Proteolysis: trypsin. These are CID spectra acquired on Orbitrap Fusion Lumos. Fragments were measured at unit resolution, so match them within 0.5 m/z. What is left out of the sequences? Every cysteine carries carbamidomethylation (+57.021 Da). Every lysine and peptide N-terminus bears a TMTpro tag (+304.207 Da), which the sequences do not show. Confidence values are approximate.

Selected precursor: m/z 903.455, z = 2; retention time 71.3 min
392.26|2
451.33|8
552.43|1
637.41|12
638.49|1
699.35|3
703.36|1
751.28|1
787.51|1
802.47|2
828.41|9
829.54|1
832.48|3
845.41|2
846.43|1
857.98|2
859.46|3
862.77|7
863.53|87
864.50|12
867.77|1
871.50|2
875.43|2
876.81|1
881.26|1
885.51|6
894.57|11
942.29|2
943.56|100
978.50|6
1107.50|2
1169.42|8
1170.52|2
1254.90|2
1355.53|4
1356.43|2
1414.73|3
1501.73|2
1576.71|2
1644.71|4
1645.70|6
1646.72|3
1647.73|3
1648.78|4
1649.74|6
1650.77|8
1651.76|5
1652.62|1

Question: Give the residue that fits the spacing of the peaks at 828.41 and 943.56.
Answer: Subtraction gives 115.15, which matches the residue mass of aspartate (D) (115.03).

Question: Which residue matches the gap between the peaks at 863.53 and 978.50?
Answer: That is a gap of 114.97, so it matches aspartate (D) (residue mass 115.03).

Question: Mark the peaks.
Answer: 943.56 is b5+ | 863.53 is y4+ | 637.41 is y2+ | 864.50 is y4+ M+1 | 894.57 is p-H2O++ | 828.41 is b4+ | 1169.42 is b7+ | 451.33 is y1+ | 978.50 is y5+ | 1355.53 is b8+ | 1414.73 is y8+ | 699.35 is b3+ | 1170.52 is b7+ M+1 | 1356.43 is b8+ M+1 | 392.26 is b1+ | 829.54 is b4+ M+1 | 638.49 is y2+ M+1

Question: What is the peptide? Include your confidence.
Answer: SCFEDPEWK
P(correct): 99%
Close rivals: -

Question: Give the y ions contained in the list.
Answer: y1, y2, y4, y5 and y8.

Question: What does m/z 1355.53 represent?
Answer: The peak at m/z 1355.53 is assigned to b8+, which represents the first 8 residues (SCFEDPEW), charge 1+.

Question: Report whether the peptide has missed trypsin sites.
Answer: No, none.